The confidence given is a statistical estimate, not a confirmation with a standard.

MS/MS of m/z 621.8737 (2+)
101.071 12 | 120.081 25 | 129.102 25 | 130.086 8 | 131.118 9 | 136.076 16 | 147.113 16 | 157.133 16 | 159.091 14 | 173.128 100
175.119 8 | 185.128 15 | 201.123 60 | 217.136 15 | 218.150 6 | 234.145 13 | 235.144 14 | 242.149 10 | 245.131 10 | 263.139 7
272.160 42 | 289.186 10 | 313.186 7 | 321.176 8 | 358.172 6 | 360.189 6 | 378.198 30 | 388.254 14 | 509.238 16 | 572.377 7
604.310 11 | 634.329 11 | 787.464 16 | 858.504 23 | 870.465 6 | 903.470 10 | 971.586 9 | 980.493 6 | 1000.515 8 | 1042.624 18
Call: TVALASQAIVAAK
Chance of being right: 0.99
Not ruled out: none
Modified residues: none
Molecular formula: C55H99N15O17
Precursor error: -1.2 ppm
Cleavages seen: 9 of 12
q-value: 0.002
Protein match: Protein C10 (PCOR1329_LOCUS53077, A0ABN9V1U3)
Location: 193-205
Peak labels:
101.071 12 imm(Q) | 120.081 25 unassigned | 129.102 25 y1-H2O | 130.086 8 y1-NH3 | 131.118 9 unassigned | 136.076 16 unassigned | 147.113 16 y1 | 157.133 16 int AL-CO | 159.091 14 unassigned | 173.128 100 a2
175.119 8 unassigned | 185.128 15 int AL | 201.123 60 b2 | 217.136 15 unassigned | 218.150 6 y2 | 234.145 13 unassigned | 235.144 14 unassigned | 242.149 10 int VAA | 245.131 10 unassigned | 263.139 7 unassigned
272.160 42 b3 | 289.186 10 y3 | 313.186 7 int QAI | 321.176 8 unassigned | 358.172 6 int ASQA | 360.189 6 unassigned | 378.198 30 unassigned | 388.254 14 y4 | 509.238 16 unassigned | 572.377 7 y6
604.310 11 unassigned | 634.329 11 unassigned | 787.464 16 y8 | 858.504 23 y9 | 870.465 6 unassigned | 903.470 10 unassigned | 971.586 9 y10 | 980.493 6 unassigned | 1000.515 8 unassigned | 1042.624 18 y11

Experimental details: Species: Prorocentrum donghaiense. Proteolysis: trypsin. MS instrument: Q Exactive HF | fragmentation: HCD.